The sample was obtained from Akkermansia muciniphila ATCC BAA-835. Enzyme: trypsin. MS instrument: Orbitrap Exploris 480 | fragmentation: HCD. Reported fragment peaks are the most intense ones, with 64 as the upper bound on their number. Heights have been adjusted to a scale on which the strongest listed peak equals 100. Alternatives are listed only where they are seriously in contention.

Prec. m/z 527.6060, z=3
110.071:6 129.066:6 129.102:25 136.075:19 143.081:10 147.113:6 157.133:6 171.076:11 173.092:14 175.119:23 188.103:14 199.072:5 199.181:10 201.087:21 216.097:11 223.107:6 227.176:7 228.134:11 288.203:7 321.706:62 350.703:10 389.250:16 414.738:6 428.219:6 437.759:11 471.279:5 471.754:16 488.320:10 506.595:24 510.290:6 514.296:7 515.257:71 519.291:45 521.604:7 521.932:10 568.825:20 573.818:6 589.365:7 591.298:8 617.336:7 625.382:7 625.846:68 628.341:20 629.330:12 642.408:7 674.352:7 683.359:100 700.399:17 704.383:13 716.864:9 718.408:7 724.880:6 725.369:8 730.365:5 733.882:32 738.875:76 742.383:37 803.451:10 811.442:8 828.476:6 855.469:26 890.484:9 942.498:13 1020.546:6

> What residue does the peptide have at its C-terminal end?
That is arginine (R).

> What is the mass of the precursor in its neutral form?
From (m/z − 1.00728) × 3 we get 1579.796 Da.

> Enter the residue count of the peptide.
13 residues.

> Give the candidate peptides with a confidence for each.
- NTDNVYRETVLTR | 99%

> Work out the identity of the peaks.
imm Y (136.075), y1 (175.119), a2 (188.103), b2-NH3 (199.072), b2 (216.097), y6-H2O 2+ (350.703), y3 (389.250), y7 2+ (437.759), y4 (488.320), y8-H2O 2+ (510.290), y8 2+ (519.291), parent-H2O 3+ (521.604), parent-NH3 3+ (521.932), y9 2+ (568.825), y5 (589.365), y10-NH3 2+ (617.336), y10 2+ (625.846), y11-H2O 2+ (674.352), y11 2+ (683.359), y6-H2O (700.399), y6 (718.408), y12-H2O 2+ (724.880), y12-NH3 2+ (725.369), y12 2+ (733.882), y8-NH3 (1020.546)
Likely interfering peptide: YSVLVESEK [z=2] - y1 (147.113), y5 (591.298), y6 (704.383), y7 (803.451), y8 (890.484)